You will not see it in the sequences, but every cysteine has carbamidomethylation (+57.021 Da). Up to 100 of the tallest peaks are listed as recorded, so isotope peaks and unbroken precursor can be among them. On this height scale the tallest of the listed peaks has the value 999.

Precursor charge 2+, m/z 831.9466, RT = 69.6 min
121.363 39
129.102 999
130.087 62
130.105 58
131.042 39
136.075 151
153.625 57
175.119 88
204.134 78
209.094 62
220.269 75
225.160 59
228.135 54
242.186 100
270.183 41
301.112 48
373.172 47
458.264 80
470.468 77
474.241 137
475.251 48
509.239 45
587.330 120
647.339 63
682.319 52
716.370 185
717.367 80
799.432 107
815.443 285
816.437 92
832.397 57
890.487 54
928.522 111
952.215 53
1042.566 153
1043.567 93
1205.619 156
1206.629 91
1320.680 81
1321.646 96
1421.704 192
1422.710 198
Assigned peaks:
* 175.119 = y1 +R
* 474.241 = y5
* 587.330 = y6 +L
* 716.370 = y7 +E
* 815.443 = y8 +V
* 928.522 = y9 +L
* 1042.566 = y10 +N
* 1205.619 = y11 +Y
* 1320.680 = y12 +D
* 1421.704 = y13 +T
* 242.186 = b2 +LK
* 458.264 = b4 +TD
* 225.160 = b2-NH3
* 228.135 = int NL
* 136.075 = imm(Y)
* 717.367 = y7 13C
* 1043.567 = y10 13C
* 1206.629 = y11 13C
* 1422.710 = y13 13C
Top hit: LKTDYNLVELGGANR (prob. 0.99)
Elemental formula: C72H119N21O24; Calculated mass: 1661.8737 Da; Precursor error: +3.0 ppm; Matched intensity: 51%; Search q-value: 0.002; Observed mass: 1661.879 Da; Peptide ends: one end was not made by the enzyme

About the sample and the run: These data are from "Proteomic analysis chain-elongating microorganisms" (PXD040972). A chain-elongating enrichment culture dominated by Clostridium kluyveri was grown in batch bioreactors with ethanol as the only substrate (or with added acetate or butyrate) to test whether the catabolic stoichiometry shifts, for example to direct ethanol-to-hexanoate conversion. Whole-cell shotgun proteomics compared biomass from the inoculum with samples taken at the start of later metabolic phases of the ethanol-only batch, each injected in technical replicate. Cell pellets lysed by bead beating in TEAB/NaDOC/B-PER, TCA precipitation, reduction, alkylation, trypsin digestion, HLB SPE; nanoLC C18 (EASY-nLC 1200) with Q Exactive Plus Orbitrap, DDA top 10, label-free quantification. Sample details: organism: Clostridium kluyveri-dominated enrichment culture; material: cell pellet; medium: mineral medium. Digested with trypsin. Tandem mass spectra were obtained by HCD.